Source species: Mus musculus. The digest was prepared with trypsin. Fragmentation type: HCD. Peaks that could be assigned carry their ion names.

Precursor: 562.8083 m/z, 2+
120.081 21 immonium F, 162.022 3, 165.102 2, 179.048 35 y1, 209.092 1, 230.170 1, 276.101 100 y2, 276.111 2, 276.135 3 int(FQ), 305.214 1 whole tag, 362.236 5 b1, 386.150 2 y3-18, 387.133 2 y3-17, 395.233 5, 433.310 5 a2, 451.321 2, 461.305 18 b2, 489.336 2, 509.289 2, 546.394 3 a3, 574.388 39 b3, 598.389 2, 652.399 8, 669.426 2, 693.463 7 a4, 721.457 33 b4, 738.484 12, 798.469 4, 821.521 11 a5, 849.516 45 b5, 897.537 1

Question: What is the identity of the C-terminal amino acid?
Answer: C (cysteine).

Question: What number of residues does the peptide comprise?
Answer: 7 amino acid residues.

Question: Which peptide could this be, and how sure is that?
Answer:
1. [TMTpro]-GVLFQPC[Carbamidomethyl] (confidence 99%)

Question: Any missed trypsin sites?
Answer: Missed cleavages: none.